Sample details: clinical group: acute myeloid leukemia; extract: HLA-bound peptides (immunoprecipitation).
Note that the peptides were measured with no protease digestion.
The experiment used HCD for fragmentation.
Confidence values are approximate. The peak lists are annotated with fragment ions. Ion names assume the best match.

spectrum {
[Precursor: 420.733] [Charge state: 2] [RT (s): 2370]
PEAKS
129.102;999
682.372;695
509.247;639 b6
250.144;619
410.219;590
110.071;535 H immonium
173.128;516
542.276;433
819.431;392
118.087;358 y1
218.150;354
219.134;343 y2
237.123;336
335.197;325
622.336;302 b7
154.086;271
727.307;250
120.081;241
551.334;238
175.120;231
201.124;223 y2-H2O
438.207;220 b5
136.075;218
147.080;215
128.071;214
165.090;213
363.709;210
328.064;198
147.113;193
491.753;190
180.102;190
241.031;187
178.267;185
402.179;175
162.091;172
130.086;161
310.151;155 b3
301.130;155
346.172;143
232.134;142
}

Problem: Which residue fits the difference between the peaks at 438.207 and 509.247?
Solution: Measured gap 71.040 versus residue mass 71.037: a match to alanine (A).

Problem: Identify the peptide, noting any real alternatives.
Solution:
1. ATHGAALTV (98%)

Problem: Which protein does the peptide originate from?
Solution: Paraspeckle component 1 (PSPC1, Q8WXF1), residues 152 to 160.

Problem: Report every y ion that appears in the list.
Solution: y1 and y2.

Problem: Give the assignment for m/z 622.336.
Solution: m/z 622.336: b7, the first 7 residues (ATHGAAL), charge 1+.